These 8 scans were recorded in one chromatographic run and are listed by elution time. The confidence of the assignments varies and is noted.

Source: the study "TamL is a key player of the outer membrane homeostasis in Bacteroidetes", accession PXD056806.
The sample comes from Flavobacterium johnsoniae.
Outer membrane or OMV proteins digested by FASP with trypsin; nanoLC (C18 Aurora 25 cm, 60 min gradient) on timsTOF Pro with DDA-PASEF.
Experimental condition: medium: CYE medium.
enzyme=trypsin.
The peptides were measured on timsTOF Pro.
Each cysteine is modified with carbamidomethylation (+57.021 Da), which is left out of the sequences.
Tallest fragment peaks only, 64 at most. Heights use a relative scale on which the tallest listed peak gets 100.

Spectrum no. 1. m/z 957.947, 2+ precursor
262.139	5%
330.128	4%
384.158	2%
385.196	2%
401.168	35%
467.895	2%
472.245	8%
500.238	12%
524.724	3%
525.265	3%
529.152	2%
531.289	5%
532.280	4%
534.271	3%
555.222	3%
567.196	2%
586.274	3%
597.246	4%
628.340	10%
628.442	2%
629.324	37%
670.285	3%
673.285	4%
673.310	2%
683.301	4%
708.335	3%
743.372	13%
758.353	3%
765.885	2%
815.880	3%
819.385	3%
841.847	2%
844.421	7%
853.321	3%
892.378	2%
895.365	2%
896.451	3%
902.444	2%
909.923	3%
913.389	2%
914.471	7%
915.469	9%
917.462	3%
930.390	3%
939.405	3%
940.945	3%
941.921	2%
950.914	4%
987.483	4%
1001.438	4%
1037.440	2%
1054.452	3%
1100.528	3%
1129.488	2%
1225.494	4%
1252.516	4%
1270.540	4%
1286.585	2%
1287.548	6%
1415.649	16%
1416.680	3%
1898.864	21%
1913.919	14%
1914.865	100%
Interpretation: DGLDVNSNNAATNPNGVN[Deamidated]K (low) or DGLDVNSNNAATNPN[Deamidated]GVNK (very low) or DGLDVNSNNAATN[Deamidated]PNGVNK (very low)
Ions assigned (top candidate): y2+ at 262.139; y5+ at 532.280; y6+ at 629.324; y7+ at 743.372; y8+ at 844.421; y9+ at 915.469; y11+ at 1100.528; y14+ at 1415.649; y14++ at 708.335; b4+ at 401.168; b5+ at 500.238; b13+ at 1286.585; b6-NH3+ at 597.246; b7-H2O+ at 683.301; b11-NH3+ at 1054.452; a5+ at 472.245

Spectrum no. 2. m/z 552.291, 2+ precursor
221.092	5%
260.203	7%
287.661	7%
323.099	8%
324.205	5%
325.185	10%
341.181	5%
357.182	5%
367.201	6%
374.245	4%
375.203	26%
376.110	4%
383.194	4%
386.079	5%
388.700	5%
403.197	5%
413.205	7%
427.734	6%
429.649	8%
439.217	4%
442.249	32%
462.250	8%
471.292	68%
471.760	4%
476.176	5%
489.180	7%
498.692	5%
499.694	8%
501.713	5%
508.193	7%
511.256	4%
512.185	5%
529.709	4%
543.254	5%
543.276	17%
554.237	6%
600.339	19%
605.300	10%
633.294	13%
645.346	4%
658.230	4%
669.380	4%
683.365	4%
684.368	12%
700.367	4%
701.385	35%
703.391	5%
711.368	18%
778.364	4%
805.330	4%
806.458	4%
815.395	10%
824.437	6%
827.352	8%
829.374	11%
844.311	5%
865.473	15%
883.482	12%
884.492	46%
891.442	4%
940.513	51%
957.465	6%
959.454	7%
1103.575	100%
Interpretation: YGS[Dehydrated]LTEPNIK (high)
Ions assigned: y3+ at 374.245; y4+ at 471.292; y5+ at 600.339; y6+ at 701.385; y8+ at 883.482; y8++ at 442.249; y9+ at 940.513; b2+ at 221.092; b4+ at 403.197; b6+ at 633.294; b9+ at 957.465; y6-H2O+ at 683.365; y6-NH3+ at 684.368; y8-H2O+ at 865.473; y9-NH3++ at 462.250; b8-NH3+ at 827.352; a4+ at 375.203; precursor-H2O++ at 543.276; precursor+ at 1103.575; internal PNI at 325.185; internal GS[Dehydrated]LT at 341.181; internal S[Dehydrated]LTE at 413.205

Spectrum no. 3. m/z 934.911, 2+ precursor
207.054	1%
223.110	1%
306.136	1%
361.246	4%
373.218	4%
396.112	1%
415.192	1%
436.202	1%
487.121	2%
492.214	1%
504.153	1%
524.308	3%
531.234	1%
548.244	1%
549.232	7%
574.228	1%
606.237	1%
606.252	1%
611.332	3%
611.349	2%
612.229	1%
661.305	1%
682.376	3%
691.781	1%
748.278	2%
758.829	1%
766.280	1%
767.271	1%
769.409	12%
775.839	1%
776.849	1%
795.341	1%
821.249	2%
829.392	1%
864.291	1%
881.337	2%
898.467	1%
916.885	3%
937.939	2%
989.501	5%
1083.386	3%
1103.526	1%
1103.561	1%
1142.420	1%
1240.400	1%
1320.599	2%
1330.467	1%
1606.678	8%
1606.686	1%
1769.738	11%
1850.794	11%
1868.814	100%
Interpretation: VYGNN[Deamidated]GCNGYSASYTLK (high) or VYGN[Deamidated]NGCNGYSASYTLK (very low)
Ions assigned (top candidate): y3+ at 361.246; y4+ at 524.308; y5+ at 611.332; y6+ at 682.376; y7+ at 769.409; y9+ at 989.501; y10+ at 1103.526; y12+ at 1320.599; y15+ at 1606.678; y16+ at 1769.738; b5+ at 549.232; b6+ at 606.252; b7+ at 766.280; y15-NH3++ at 795.341; b7-H2O+ at 748.278; b10-NH3+ at 1083.386; precursor+ at 1868.814

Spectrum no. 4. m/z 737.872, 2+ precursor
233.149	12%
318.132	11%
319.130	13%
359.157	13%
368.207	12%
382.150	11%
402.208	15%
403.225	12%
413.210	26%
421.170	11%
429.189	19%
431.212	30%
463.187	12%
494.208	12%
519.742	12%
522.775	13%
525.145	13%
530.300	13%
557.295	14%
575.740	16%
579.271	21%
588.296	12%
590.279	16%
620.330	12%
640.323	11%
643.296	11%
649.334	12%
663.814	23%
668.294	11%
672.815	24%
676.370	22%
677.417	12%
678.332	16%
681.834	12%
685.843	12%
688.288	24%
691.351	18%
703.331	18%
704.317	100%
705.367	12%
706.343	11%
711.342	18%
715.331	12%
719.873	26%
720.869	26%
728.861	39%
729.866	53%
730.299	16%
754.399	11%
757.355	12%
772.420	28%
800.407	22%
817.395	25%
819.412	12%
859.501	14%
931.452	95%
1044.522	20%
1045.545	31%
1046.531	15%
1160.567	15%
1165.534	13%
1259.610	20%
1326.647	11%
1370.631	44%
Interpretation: LTTDLNLNADQQ[Deamidated]K (very low) or LTTDLNLNADQ[Deamidated]QK (very low) or LTTDLNLN[Deamidated]ADQQK (very low)
Ions assigned (top candidate): y5+ at 590.279; y6+ at 704.317; y7+ at 817.395; y8+ at 931.452; y9+ at 1044.522; y9++ at 522.775; b4+ at 431.212; y12-NH3++ at 672.815; b4-H2O+ at 413.210; b6-H2O+ at 640.323; b7-NH3+ at 754.399; precursor-H2O++ at 728.861

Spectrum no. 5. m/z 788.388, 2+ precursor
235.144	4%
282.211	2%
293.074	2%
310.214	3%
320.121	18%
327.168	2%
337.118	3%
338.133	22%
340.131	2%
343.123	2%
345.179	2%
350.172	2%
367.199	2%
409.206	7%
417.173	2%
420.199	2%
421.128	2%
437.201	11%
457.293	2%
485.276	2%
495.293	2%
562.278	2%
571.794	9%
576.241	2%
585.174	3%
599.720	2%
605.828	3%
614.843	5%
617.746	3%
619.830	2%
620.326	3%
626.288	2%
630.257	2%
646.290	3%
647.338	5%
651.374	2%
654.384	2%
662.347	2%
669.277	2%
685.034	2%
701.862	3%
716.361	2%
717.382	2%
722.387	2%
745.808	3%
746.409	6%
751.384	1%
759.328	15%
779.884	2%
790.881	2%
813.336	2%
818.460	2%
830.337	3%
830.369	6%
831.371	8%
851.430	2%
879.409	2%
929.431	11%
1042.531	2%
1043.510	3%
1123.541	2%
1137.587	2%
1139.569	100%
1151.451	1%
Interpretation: SSYVPLVANDS[Dehydrated]AENK (very low) or SSYVPLVAND[Dehydrated]SAENK (very low) or SSYVPLVANDSAE[Dehydrated]NK (very low)
Ions assigned (top candidate): y7+ at 759.328; y8+ at 830.369; y9+ at 929.431; y10+ at 1042.531; y11+ at 1139.569; y12++ at 619.830; b3+ at 338.133; b4+ at 437.201; b6+ at 647.338; b7+ at 746.409; y8-NH3+ at 813.336; b3-H2O+ at 320.121; a4+ at 409.206; precursor-NH3++ at 779.884; internal VPL at 310.214; internal SYV at 350.172; internal PLVAN at 495.293; y12++ 13C at 620.326

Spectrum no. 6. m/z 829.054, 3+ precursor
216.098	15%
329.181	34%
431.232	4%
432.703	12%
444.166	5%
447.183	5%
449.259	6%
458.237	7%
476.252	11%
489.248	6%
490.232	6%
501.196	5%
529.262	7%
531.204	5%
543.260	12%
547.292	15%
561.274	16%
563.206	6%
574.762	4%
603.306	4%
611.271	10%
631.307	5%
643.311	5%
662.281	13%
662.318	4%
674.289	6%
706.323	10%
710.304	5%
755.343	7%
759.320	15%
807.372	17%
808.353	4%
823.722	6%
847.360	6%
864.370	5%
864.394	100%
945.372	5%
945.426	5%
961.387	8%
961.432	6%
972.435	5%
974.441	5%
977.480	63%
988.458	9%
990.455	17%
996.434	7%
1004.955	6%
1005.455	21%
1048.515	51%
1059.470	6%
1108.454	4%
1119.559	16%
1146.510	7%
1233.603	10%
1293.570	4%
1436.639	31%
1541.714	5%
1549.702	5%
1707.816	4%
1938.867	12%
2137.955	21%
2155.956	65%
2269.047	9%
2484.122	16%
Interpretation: not identified

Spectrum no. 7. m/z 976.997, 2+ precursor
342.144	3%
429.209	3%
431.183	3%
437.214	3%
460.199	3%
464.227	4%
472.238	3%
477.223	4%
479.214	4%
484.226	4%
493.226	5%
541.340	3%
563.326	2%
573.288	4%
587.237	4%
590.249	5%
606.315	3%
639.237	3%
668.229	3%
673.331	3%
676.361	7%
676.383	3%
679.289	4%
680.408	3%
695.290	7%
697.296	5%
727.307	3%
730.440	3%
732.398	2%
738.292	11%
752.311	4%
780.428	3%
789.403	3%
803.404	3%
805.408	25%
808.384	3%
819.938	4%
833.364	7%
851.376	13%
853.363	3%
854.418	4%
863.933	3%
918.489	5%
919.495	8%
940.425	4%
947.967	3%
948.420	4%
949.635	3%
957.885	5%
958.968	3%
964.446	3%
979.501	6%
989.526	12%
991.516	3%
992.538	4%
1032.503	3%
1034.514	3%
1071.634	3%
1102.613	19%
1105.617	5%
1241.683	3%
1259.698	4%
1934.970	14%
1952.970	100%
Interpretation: LDYTN[Deamidated]SGVIAIENGSLTGK (high)
Ions assigned: y7+ at 676.361; y8+ at 805.408; y9+ at 918.489; y10+ at 989.526; y11+ at 1102.613; b4+ at 493.226; b6+ at 695.290; b7+ at 752.311; b8+ at 851.376; y13-NH3+ at 1241.683; y17-NH3++ at 854.418; b5-H2O+ at 590.249; b8-H2O+ at 833.364; precursor+ at 1952.970

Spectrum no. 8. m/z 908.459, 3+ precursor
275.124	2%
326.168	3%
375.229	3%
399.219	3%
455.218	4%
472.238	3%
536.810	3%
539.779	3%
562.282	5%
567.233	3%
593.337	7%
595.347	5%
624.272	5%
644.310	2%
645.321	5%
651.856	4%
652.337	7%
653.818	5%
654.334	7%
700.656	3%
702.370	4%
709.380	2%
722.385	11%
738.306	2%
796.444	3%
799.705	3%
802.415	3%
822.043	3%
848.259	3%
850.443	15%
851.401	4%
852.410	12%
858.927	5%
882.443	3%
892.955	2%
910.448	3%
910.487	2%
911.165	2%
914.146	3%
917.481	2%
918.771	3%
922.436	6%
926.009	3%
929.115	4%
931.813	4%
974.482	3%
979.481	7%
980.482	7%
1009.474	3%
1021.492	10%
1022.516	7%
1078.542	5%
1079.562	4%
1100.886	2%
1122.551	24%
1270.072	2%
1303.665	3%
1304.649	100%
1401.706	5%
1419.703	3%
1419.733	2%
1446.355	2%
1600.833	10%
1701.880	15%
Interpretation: YITDMGGIAVTPSIPEVQ[Deamidated]QEFASLR (high)
Ions assigned: y3+ at 375.229; y5+ at 593.337; y6+ at 722.385; y7+ at 850.443; y8+ at 979.481; y9+ at 1078.542; y9++ at 539.779; y11+ at 1304.649; y12++ at 709.380; b5+ at 624.272; b7+ at 738.306; b8+ at 851.401; b9+ at 922.436; b10+ at 1021.492; b11+ at 1122.551; b14+ at 1419.733; y11-NH3++ at 644.310; y16-NH3++ at 892.955; b14-H2O+ at 1401.706; internal PEV at 326.168; y8+ 13C at 980.482